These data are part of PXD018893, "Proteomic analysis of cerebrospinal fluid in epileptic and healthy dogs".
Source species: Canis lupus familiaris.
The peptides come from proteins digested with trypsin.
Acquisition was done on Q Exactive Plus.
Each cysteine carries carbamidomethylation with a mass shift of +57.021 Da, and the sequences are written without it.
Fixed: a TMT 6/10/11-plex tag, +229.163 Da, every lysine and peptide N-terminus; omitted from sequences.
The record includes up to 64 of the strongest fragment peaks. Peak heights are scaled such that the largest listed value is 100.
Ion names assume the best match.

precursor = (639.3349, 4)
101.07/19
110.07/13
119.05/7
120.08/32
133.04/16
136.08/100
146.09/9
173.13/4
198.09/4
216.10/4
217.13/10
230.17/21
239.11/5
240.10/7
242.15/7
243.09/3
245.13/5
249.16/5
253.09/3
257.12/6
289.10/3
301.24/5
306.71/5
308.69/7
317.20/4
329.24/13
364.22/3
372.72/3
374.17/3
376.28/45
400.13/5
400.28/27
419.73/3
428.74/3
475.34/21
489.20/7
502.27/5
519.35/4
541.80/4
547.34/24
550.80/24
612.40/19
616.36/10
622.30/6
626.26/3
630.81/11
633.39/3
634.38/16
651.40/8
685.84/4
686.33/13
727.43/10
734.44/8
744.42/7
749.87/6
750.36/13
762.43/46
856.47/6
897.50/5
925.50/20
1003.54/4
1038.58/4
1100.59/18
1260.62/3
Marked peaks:
376.28 → y1
475.34 → y2
612.40 → y3
306.71 → y3++
727.43 → y4
364.22 → y4++
856.47 → y5
428.74 → y5++
1003.54 → y6
502.27 → y6++
1100.59 → y7
550.80 → y7++
1260.62 → y8
630.81 → y8++
329.24 → b1
400.28 → b2
547.34 → b3
634.38 → b4
762.43 → b5
925.50 → b6
1038.58 → b7
419.73 → y5-H2O++
541.80 → y7-H2O++
622.30 → y8-NH3++
685.84 → y9-H2O++
686.33 → y9-NH3++
749.87 → y10-H2O++
750.36 → y10-NH3++
616.36 → b4-H2O
744.42 → b5-H2O
301.24 → a1
519.35 → a3
734.44 → a5
897.50 → a6
198.09 → internal-SQ-H2O
216.10 → internal-SQ
217.13 → internal-PF-CO
242.15 → internal-LQ
245.13 → internal-PF
253.09 → internal-DH
257.12 → internal-QQ
289.10 → internal-QC
374.17 → internal-PFE
489.20 → internal-PFED
626.26 → internal-PFEDH
101.07 → Q immonium
110.07 → H immonium
120.08 → F immonium
133.04 → C(cam) immonium
136.08 → Y immonium
230.17 → cleaved tag
Leading candidate: VAFSQYLQQCPFEDHVK (secure, 99%)
Mods: only the fixed ones; Elemental formula: C111[13C]8H178N26[15N]2O32S; Theoretical neutral mass: 2553.3092 Da; Mass error: +0.5 ppm; Matched intensity: 90%; Bond coverage: 15 of 16; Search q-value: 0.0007; Specificity: one end was not made by the enzyme; Residues the ladder does not order: none